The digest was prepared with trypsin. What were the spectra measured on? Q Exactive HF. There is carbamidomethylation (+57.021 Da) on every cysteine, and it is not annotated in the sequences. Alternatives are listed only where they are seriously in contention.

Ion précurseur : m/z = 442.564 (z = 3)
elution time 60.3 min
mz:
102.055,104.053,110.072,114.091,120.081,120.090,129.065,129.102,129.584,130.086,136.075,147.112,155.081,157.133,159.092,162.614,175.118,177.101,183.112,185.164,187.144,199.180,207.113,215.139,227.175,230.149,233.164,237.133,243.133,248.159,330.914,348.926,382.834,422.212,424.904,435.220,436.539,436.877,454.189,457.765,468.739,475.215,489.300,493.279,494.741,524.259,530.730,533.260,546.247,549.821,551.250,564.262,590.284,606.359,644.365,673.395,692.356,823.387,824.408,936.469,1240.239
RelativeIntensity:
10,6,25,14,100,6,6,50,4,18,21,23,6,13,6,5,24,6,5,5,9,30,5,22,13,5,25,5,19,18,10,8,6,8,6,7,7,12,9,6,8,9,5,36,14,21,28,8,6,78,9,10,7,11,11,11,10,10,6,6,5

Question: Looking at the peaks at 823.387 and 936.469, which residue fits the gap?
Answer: The residue matching the gap of 113.082 is leucine or isoleucine (L/I), residue mass 113.084.

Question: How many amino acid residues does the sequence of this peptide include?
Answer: Number of residues: 11.

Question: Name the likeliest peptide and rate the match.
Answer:
#1 FLELMKESNSK: 99%

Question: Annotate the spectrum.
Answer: imm. E (102.055), imm. M (104.053), imm. F (120.081), y1-18 (129.102), y1-17 (130.086), y1 (147.112), a2 (233.164), y4 (435.220), parent-17(3+) (436.877), y8(2+) (468.739), y9-18(2+) (524.259), y9(2+) (533.260), y5-18 (546.247), y5 (564.262), b10(2+) (590.284), y6 (692.356), y7 (823.387), y8 (936.469)

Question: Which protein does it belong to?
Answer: Nucleotide-binding protein (BATR1942_15290, A0ABM5M1D5), residues 48 to 58.

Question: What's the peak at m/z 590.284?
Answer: m/z: 590.284 | Ion: b10(2+) | Description: the first 10 residues (FLELMKESNS), charge 2+

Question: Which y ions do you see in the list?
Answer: y1, y4, y5, y6, y7, y8 and y9.

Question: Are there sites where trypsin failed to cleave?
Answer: 1 in total, after K6.